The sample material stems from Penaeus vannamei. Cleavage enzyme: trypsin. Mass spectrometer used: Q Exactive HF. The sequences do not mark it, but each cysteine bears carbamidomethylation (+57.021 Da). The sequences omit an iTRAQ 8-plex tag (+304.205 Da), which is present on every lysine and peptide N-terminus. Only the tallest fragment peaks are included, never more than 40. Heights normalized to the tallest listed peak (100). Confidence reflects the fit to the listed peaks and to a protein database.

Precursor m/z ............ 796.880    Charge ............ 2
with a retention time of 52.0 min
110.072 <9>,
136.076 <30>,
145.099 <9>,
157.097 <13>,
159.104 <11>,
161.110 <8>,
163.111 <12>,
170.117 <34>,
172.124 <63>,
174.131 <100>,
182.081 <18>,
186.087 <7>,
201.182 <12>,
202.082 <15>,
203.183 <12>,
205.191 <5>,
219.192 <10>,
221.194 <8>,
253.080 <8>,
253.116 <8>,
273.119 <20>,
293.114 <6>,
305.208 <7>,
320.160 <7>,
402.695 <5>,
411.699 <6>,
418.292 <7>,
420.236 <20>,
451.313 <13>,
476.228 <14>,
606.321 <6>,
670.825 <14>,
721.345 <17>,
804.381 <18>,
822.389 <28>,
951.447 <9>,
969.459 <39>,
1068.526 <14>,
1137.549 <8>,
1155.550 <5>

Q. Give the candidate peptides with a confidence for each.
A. DWDTFVSNAAY, probability 0.99

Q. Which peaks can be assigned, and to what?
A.
182.081,y1
253.116,y2
420.236,b1
606.321,b2
721.345,b3
822.389,b4
969.459,b5
1068.526,b6
1155.550,b7
804.381,b4-18
951.447,b5-18
1137.549,b7-18
273.119,SNA internal
136.076,immonium Y

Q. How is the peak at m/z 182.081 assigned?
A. The m/z 182.081 peak is y1, meaning the last residue (Y), charge 1+.

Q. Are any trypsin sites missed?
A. There are none.

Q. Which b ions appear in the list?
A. b1, b2, b3, b4, b5, b6 and b7.

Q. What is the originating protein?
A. Hemocyanin subunit L2 (C7M84_018733, A0A423SGU8), residues 426 to 436; number of other genes with the same peptide: 11.